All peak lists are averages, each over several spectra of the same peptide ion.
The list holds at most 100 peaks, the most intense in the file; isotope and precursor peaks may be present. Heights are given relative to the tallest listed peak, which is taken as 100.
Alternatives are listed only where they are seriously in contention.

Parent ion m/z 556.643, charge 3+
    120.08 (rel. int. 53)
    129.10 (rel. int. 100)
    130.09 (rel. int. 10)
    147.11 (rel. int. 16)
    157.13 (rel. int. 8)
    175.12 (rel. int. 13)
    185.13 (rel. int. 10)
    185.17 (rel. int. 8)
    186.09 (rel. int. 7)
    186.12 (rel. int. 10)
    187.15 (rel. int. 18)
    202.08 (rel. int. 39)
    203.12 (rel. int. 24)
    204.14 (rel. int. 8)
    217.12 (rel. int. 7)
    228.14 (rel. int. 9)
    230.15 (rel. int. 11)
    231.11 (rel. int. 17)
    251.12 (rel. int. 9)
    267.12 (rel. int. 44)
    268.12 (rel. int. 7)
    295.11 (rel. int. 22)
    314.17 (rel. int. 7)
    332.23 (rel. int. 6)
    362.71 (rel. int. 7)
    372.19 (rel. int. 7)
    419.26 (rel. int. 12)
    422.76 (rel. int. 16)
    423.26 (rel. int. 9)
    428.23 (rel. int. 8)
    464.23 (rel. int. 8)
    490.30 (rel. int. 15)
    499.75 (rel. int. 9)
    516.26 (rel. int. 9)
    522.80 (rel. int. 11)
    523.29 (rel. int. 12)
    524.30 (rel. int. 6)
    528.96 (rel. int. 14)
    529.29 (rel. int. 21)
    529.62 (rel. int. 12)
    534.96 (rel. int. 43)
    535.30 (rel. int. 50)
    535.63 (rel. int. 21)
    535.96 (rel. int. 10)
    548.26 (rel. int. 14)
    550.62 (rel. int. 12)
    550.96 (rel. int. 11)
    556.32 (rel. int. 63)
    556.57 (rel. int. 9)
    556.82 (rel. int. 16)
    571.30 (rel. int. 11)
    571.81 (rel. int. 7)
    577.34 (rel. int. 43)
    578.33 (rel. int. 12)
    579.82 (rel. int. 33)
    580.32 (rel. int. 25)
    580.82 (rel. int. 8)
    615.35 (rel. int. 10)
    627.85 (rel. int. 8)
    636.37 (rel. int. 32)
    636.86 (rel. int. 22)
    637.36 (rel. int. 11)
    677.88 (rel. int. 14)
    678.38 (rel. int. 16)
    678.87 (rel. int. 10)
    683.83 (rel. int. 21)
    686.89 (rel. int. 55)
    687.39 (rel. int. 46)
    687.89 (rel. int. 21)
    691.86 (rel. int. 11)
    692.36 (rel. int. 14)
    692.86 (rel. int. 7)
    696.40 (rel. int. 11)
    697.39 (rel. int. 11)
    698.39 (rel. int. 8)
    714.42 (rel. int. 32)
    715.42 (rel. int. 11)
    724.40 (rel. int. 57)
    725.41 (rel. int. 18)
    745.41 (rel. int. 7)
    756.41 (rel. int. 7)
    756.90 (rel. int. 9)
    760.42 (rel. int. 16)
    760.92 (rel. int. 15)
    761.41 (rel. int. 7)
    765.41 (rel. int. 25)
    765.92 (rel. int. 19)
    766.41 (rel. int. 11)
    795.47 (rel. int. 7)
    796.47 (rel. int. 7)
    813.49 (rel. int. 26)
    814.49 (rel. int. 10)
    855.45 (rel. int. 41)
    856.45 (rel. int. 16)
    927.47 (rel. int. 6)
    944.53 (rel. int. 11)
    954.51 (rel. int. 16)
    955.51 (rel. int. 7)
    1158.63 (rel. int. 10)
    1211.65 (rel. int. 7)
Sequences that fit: {"TKVQGTVVMFSASGKK": "high"}
Mods: none; Theoretical neutral mass: 1666.9076 Da; Bonds covered: 11 of 15; Order taken from the database: T1-K2, V3-Q4, G5-T6, G14-K15
Identified fragments: y1-H2O = 129.10 | y7 = 724.40 | imm(F) = 120.08 | y6 = 577.34 | y8 = 855.45 | b7 = 714.42 | b8 = 813.49 | y7 13C = 725.41 | y9 = 954.51 | y8 13C = 856.45 | y1 = 147.11 | y5 = 490.30 | y6 13C = 578.33 | y4 = 419.26 | b7-H2O = 696.40 | b7 13C = 715.42 | b7-NH3 = 697.39 | b9 = 944.53 | b2 = 230.15 | b8 13C = 814.49 | y1-NH3 = 130.09 | b6 = 615.35 | y8^2 = 428.23 | b7-NH3 13C = 698.39 | y9 13C = 955.51 | b8-H2O = 795.47 | b8-H2O 13C = 796.47 | y7^2 = 362.71 | y12 = 1211.65 | y3 = 332.23

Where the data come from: This one is from Escherichia coli. Fragmentation mode: HCD.